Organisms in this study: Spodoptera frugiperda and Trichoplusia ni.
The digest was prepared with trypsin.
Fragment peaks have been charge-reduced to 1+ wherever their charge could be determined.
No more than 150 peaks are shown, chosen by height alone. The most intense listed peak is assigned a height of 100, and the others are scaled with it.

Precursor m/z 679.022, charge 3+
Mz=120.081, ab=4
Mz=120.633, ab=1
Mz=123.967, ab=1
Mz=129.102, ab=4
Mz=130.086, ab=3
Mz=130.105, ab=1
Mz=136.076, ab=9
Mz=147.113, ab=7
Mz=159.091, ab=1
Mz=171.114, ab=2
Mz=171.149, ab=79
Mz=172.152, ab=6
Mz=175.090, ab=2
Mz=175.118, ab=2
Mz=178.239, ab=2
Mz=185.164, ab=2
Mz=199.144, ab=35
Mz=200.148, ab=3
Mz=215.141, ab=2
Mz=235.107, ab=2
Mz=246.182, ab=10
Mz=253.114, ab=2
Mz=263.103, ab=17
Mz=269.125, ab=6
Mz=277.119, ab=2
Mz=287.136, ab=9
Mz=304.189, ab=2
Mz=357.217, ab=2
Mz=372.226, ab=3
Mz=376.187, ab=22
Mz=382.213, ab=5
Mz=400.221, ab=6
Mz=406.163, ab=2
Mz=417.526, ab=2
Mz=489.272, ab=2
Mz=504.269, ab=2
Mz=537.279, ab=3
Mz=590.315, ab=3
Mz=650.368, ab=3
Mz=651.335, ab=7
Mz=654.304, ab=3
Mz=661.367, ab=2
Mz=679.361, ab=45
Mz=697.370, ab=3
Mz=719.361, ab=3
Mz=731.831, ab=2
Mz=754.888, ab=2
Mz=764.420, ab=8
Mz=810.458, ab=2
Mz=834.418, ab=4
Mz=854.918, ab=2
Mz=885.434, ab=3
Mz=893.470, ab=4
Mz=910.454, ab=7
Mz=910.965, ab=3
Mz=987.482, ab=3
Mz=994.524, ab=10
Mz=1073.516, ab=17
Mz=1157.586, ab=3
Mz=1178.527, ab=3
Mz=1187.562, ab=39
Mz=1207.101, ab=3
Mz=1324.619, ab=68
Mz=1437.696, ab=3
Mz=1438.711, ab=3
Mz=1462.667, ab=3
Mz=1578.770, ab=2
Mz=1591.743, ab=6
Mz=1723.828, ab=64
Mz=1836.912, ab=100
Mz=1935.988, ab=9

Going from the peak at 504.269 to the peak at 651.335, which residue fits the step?
The spacing of 147.066 matches phenylalanine (F), whose residue mass is 147.068.

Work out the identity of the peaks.
147.11 = y1, 246.18 = y2, 504.27 = y4, 651.34 = y5, 885.43 = y7, 1073.52 = y9, 1187.56 = y10, 1324.62 = y11, 1437.70 = y12, 719.36 = y12^2, 1723.83 = y16, 1836.91 = y17, 1935.99 = y18, 199.14 = b2, 129.10 = y1-18, 130.09 = y1-17, 357.22 = y3-18, 654.30 = y11-17^2, 910.45 = y17-17^2, 171.15 = a2, 171.11 = internal LG, 235.11 = internal SF, 277.12 = internal FE, 287.14 = internal GGTA, 406.16 = internal FEE, 120.08 = F immonium, 172.15 = a2 iso1, 200.15 = b2 iso1, 1438.71 = y12 iso1

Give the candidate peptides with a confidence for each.
VVLGGTAIHNSTSFFEEVK (prob. 99%)

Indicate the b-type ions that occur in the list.
b2.

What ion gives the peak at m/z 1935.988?
The signal at m/z 1935.988 corresponds to y18, namely the last 18 residues (VLGGTAIHNSTSFFEEVK), charge 1+.